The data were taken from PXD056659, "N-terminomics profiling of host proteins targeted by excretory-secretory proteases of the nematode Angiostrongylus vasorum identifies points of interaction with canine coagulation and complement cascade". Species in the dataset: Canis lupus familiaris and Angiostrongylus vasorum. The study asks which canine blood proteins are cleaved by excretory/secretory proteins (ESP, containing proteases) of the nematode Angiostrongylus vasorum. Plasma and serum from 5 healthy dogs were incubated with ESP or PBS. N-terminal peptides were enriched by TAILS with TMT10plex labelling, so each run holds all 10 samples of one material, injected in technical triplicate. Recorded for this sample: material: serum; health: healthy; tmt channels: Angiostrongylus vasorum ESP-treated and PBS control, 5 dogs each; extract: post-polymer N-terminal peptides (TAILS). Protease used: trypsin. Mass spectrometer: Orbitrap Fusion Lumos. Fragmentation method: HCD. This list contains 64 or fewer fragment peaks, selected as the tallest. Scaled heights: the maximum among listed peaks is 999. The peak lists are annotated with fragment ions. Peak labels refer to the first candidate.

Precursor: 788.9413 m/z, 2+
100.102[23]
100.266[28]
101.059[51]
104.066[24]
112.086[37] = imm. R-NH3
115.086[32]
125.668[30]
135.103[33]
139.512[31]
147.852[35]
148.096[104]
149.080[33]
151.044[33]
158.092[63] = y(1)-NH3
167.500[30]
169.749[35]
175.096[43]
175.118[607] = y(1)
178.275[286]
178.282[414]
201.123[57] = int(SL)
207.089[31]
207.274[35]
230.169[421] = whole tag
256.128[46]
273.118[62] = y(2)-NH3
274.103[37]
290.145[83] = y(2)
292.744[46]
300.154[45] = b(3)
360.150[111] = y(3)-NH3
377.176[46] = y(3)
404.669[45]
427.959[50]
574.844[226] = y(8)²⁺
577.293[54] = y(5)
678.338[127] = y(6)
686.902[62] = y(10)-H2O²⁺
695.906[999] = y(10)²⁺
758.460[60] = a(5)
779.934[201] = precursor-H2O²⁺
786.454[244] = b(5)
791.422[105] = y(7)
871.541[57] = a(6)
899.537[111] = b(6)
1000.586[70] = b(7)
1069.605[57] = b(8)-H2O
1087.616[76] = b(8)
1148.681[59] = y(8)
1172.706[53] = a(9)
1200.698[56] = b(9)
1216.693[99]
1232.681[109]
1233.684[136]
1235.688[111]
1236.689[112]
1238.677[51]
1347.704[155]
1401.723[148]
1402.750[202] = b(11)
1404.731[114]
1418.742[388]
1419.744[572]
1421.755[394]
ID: ADLEK[TMT6plex]LTSLSDR [confident, 99%]
Calculated mass: 1575.8671 Da
Intensity explained: 52%
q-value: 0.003
Precursor neutral mass: 1575.868 Da
Residues the ladder does not order: A1-D2